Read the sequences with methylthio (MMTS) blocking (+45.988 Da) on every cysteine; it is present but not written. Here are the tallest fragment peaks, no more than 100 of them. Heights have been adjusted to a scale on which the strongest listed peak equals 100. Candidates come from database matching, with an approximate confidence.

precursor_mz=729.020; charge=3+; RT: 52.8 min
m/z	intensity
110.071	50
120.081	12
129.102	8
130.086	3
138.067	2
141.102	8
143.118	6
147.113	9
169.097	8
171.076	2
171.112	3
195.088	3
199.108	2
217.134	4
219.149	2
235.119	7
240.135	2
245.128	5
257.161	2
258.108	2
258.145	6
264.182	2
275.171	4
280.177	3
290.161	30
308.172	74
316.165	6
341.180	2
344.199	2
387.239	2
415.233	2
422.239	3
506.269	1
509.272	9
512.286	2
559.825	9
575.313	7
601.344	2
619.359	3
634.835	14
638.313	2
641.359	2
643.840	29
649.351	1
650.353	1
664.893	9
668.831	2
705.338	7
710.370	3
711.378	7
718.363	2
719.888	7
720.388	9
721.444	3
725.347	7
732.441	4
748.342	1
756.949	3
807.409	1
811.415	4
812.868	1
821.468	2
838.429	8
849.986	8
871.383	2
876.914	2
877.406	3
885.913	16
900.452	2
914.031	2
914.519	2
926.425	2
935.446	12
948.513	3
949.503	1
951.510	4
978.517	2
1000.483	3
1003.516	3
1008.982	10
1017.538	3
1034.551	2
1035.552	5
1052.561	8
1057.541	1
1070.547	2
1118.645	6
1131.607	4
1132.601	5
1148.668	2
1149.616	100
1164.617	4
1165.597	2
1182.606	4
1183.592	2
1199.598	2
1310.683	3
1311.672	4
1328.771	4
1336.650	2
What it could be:
1. APFVCSVVHEGLHNHHVEK (0.99)
Modifications: only the fixed ones
Theoretical neutral mass: 2184.0357 Da
Intensity explained: 28%
Bonds covered: 13 of 18
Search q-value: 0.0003
Neutral mass: 2184.038 Da
Order not fixed by the main ion series: S6-V7, G11-L12, H13-N14, H16-E18
Marked peaks: {"147.113": "y1", "512.286": "y4", "649.351": "y5", "900.452": "y7", "1070.547": "y9", "1199.598": "y10", "1336.650": "y11", "668.831": "y11++", "718.363": "y12++", "811.415": "y14++", "885.913": "y15++", "935.446": "y16++", "1008.982": "y17++", "705.338": "y18+++", "169.097": "b2", "316.165": "b3", "415.233": "b4", "129.102": "y1-H2O", "130.086": "y1-NH3", "258.145": "y2-H2O", "876.914": "y15-H2O++", "877.406": "y15-NH3++", "141.102": "a2", "387.239": "a4", "344.199": "int. PFV", "110.071": "imm. H", "120.081": "imm. F"}
Looks chimeric with: GIHPTIISESFQK (2+), giving b2 171.112, y2 275.171, b3 308.172, y3 422.239, b5 506.269, y4 509.272, b6 619.359, y5 638.313, y6 725.347, b7 732.441, y7 838.429, b9 948.513, y8 951.510, b10 1035.552, y9 1052.561, y10 1149.616, b12 1310.683

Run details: The origin of the sample is Rattus norvegicus. Digestion protease: trypsin. Instrument and fragmentation method: Orbitrap Exploris 480, HCD.